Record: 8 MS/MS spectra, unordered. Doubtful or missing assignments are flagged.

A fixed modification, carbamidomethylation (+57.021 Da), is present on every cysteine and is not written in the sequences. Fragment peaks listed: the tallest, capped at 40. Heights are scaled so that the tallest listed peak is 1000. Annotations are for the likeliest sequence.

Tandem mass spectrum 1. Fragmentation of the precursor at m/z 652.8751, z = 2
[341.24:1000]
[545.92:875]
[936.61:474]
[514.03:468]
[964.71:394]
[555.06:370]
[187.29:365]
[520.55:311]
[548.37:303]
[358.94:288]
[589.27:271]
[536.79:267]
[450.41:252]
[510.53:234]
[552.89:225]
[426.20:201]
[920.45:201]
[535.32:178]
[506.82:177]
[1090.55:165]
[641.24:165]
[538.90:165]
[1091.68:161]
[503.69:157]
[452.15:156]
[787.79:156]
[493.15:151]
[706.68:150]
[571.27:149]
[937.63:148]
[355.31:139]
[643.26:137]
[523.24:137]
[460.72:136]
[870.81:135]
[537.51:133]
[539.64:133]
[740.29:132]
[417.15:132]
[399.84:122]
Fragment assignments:
514.03	y5
355.31	y3-NH3
426.20	y4-NH3
Ranked matches:
- QPPRGPSAAAKPK, low

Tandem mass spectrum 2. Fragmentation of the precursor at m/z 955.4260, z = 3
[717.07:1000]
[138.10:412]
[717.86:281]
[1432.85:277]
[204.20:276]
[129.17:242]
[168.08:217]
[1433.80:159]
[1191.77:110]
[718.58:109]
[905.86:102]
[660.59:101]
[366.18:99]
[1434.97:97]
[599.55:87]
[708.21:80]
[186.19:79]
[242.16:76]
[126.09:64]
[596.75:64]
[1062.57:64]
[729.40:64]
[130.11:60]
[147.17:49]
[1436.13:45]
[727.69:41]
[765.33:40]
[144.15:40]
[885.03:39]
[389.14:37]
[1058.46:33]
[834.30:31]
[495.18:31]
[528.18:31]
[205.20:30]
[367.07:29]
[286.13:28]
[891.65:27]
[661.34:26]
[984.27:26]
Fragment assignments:
147.17	y1 +K
204.20	y2 +G
1062.57	b9
1191.77	b10 +E
129.17	y1-H2O
186.19	y2-H2O
708.21	b13-H2O^2 or y13-H2O^2
717.07	y13^2 or b13^2
1432.85	y13 or b13
Ranked matches:
- DCSQEDNNVEGLAHLM(+15.99)MGDQGKSKGK, very low
- DCSQEDNNVEGLAHLMM(+15.99)GDQGKSKGK, very low
These differ only in where the modification sits.

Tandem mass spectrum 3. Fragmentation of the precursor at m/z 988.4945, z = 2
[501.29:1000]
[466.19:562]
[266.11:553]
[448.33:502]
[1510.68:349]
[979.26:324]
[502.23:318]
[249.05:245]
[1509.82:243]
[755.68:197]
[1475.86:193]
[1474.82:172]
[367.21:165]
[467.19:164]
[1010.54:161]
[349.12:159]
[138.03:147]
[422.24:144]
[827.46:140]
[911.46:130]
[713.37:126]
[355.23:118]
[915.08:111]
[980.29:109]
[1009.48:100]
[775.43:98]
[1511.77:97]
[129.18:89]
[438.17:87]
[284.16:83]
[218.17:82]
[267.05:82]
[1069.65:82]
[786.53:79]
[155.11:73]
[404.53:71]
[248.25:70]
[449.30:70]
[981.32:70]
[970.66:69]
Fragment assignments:
218.17	y2 +AK
501.29	y4 +PW
713.37	y6 +PD
827.46	y7 +N
1069.65	y10 +GGK
1509.82	y14
755.68	y14^2
266.11	b2 +HQ
367.21	b3 +T
466.19	b4 +V
1474.82	b14
786.53	b15^2 +P
915.08	b17^2 +WA
129.18	y1-H2O
248.25	b2-H2O
249.05	b2-NH3
349.12	b3-H2O
448.33	b4-H2O
438.17	a4
979.26	p-H2O^2
467.19	b4 13C
502.23	y4 13C
1475.86	b14 13C
Ranked matches:
- HQTVPQNTGGKNPDPWAK at M+1, fairly high
Intensity explained: 74%

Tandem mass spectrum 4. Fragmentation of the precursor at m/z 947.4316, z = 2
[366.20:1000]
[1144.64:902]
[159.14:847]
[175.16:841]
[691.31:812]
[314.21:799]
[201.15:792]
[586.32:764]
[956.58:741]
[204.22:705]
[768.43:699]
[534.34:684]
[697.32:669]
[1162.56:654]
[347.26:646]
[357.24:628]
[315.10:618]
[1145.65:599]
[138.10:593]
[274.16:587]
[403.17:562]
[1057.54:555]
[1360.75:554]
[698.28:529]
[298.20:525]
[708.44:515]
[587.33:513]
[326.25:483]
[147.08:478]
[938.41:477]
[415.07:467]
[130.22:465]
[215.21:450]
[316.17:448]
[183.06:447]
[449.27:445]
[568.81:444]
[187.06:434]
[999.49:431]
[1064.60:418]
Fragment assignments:
175.16	y1 +R
586.32	y5
956.58	y8 +LQE
1057.54	y9 +T
1144.64	y10 +S
1360.75	y12 +ES
201.15	b2 +EA
534.34	b5 +GEM(+15.99)
183.06	b2-H2O
1145.65	y10 13C
Ranked matches:
- EAGEM(+15.99)ESSTLQESPRAR, fairly high
Intensity explained: 28% | Protein: Rho GTPase-activating protein 31 (ARHGAP31, Q2M1Z3) | Position in protein: 617-633

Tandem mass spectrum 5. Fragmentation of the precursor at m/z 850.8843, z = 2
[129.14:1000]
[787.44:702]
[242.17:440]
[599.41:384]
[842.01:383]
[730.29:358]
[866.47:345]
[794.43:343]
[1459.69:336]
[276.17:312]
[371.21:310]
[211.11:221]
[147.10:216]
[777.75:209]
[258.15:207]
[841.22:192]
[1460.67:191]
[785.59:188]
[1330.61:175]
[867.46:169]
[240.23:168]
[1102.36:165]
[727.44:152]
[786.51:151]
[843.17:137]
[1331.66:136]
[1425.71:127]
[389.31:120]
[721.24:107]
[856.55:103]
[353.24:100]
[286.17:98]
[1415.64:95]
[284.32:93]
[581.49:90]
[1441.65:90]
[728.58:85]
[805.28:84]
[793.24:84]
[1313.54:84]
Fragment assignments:
147.10	y1 +K
787.44	y7
1330.61	y12
258.15	b2 +QE
371.21	b3 +L
129.14	y1-H2O
1313.54	y12-NH3
1425.71	y13-H2O
240.23	b2-H2O
353.24	b3-H2O
842.01	p-H2O^2
1331.66	y12 13C
Ranked matches:
- QELSEQQAACSGHQK, fairly high
Intensity explained: 40% | Protein: Protein FAM184B (FAM184B, Q9ULE4) | Position in protein: 735-749

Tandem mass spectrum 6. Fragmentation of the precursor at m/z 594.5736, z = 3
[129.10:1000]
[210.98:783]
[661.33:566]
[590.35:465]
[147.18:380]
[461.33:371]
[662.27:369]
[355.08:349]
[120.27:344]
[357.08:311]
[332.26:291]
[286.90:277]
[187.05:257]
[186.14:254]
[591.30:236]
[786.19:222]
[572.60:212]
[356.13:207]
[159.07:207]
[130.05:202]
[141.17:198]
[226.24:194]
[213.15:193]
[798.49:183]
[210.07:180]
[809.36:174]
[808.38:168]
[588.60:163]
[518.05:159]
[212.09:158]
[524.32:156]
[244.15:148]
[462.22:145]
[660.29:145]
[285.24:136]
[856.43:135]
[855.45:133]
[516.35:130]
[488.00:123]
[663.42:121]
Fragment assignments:
147.18	y1 +K
332.26	y3 +GQ
461.33	y4 +E
798.49	y7 +HSL
855.45	b8
809.36	b15-H2O^2
661.33	y6 or b12^2
588.60	p-H2O^3
462.22	y4 13C
Ranked matches:
- CNM(+15.99)SSDGSEHSLEGQK, fairly high
Intensity explained: 23% | Protein: Receptor-type tyrosine-protein phosphatase zeta (PTPRZ1, P23471) | Position in protein: 133-148

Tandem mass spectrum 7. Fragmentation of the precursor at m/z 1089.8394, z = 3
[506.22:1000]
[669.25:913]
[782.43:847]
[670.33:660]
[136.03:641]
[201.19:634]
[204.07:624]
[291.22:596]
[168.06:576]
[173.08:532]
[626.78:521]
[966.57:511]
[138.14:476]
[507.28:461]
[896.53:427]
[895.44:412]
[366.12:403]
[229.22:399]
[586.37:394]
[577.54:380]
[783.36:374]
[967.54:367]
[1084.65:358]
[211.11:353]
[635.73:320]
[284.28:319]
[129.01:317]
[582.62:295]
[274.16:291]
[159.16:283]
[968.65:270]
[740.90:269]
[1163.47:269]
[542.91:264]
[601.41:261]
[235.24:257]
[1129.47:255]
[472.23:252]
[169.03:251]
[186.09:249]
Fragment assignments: none
Ranked matches: no reliable match

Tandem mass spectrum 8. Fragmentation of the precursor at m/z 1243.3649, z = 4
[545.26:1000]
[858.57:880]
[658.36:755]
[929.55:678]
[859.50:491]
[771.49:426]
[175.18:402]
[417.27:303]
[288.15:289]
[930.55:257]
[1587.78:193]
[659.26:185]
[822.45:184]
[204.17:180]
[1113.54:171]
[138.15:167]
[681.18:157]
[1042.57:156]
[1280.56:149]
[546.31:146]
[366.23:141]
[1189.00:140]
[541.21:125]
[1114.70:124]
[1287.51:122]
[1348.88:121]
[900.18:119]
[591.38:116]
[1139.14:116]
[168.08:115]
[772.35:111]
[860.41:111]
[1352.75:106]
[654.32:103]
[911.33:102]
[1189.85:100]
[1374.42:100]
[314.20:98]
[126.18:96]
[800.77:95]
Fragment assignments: none
Ranked matches: not identified

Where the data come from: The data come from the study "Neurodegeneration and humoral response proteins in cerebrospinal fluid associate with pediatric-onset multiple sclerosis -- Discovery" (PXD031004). Sample organism: Homo sapiens. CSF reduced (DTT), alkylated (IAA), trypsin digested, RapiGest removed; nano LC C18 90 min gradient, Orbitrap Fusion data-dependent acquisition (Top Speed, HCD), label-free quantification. Proteins were proteolysed with trypsin. Measurements were performed with Orbitrap Fusion as the instrument. MS2 resolution: low (0.5 m/z tolerance).